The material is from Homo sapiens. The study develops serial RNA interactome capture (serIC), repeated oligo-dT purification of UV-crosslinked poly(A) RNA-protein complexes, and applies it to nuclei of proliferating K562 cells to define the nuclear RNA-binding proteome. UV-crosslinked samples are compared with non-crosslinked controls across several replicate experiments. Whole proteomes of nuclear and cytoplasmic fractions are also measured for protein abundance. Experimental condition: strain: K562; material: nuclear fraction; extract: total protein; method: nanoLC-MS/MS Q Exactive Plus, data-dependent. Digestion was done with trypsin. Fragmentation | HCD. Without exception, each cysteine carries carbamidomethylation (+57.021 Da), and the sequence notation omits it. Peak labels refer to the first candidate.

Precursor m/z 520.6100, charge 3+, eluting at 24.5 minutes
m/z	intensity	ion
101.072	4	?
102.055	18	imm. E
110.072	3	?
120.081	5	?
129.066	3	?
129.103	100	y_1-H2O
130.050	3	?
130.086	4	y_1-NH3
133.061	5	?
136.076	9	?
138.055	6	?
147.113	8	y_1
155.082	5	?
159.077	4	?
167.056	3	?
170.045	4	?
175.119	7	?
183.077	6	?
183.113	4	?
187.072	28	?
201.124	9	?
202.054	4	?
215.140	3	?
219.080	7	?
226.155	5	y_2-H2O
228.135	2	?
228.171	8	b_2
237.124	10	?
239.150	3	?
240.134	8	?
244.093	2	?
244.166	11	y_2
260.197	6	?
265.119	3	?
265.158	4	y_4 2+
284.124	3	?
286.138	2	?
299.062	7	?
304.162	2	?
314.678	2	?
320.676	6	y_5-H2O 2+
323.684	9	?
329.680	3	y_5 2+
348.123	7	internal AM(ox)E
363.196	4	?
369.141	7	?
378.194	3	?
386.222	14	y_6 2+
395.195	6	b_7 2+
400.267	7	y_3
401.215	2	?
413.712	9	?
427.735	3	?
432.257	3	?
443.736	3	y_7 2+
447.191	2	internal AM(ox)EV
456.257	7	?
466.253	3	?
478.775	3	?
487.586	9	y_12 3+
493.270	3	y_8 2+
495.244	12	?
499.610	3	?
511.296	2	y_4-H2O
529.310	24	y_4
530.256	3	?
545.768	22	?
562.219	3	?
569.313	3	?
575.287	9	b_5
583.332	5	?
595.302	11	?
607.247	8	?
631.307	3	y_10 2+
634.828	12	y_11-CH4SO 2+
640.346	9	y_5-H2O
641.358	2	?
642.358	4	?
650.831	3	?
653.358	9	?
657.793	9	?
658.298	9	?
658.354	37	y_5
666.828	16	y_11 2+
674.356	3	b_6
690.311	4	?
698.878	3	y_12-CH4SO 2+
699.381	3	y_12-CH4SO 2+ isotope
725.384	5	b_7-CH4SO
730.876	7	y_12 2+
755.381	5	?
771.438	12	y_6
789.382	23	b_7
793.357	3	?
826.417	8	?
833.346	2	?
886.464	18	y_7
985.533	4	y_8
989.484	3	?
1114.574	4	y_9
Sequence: VKAM(ox)EVDIEERPK (0.99)
Modified residues: oxidation on M4
Calculated monoisotopic mass: 1558.8025 Da
Explained intensity: 54%
Bonds covered: 12 of 12
From protein: Nucleolar protein 16 (NOP16, Q9Y3C1)
Species: Homo sapiens
Residues the ladder does not order: none